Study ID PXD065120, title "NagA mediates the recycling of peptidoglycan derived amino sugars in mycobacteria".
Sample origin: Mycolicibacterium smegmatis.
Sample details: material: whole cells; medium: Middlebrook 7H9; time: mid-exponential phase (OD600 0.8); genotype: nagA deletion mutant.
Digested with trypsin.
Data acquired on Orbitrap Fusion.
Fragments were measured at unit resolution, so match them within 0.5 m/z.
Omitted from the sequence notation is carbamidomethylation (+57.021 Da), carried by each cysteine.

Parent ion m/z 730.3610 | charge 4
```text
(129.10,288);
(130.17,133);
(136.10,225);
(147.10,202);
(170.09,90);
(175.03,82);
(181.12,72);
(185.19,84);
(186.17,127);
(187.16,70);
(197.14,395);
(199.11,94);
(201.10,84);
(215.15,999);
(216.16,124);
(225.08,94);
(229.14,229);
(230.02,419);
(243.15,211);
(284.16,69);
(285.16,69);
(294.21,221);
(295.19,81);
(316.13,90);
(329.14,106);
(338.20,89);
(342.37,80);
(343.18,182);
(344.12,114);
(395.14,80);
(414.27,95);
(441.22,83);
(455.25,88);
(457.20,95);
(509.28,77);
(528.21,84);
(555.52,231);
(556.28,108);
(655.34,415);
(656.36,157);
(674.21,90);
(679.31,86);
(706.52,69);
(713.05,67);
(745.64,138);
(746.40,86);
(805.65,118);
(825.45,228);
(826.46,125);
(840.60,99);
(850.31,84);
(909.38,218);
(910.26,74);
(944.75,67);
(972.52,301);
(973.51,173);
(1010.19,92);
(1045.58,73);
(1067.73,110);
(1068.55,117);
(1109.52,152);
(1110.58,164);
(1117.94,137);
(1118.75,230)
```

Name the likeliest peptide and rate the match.
EIIDNVTDMAHFFYIHFGLPTYFK
Probability: 0.99

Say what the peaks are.
129.10: y1-H2O, 136.10: Imm-Y, 147.10: y1, 215.15: a2, 225.08: b2-H2O, 229.14: y3++, 243.15: b2, 294.21: y2, 338.20: b3-H2O, 457.20: y3, 555.52: y9++, 655.34: y5, 656.36: y5 M+1, 825.45: y7, 826.46: y7 M+1, 840.60: y13++, 944.75: y15++, 972.52: y8, 973.51: y8 M+1, 1010.19: y16++, 1067.73: y17++, 1109.52: y9, 1117.94: y18++